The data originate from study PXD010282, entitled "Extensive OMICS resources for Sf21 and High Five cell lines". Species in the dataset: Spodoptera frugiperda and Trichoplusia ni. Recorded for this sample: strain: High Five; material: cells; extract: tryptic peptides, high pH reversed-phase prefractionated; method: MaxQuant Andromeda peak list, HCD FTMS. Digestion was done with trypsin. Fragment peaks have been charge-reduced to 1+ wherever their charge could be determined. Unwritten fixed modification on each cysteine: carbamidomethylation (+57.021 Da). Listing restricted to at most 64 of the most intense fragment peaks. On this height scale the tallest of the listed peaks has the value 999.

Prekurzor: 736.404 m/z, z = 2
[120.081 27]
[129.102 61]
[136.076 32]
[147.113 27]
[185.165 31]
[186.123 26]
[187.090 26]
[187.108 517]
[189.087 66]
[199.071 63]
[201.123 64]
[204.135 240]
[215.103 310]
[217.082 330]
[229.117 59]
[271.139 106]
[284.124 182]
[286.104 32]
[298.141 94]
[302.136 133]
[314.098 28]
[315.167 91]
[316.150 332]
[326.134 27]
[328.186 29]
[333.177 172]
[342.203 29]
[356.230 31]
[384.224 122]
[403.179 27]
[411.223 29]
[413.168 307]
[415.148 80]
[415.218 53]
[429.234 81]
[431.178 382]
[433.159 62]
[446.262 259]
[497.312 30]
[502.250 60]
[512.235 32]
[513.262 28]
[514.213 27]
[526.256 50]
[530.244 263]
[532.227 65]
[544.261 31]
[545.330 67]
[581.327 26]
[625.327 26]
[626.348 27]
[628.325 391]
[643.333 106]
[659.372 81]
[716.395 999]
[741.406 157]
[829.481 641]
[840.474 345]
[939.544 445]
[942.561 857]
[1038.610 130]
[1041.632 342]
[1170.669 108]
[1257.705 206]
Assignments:
147.113	y1
204.135	y2
333.177	y3
446.262	y4
545.330	y5
659.372	y6
716.395	y7
829.481	y8
942.561	y9
1041.632	y10
1170.669	y11
1257.705	y12
215.103	b2
302.136	b3
431.178	b4
530.244	b5
643.333	b6
129.102	y1-H2O
186.123	y2-H2O
315.167	y3-H2O
316.150	y3-NH3
429.234	y4-NH3
284.124	b3-H2O
413.168	b4-H2O
512.235	b5-H2O
187.108	a2
502.250	a5
189.087	internal-SE-CO
199.071	internal-SE-H2O
201.123	internal-EV-CO
217.082	internal-SE
229.117	internal-EV
271.139	internal-GNV
342.203	internal-EVL
384.224	internal-LGNV
415.218	internal-VSEV
Sequence: DVSEVLLGNVLEGK
Certainty: almost certain, 99%
Also possible: none in contention
Mods: none
Molecular formula: C64H110N16O23
Calculated monoisotopic mass: 1470.7930 Da
Bond coverage: 12 of 13
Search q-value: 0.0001
Source protein: protein O-GlcNAcase (LOC113507217, A0A7E5WZK6)
Location: 501-514
Organism: Trichoplusia ni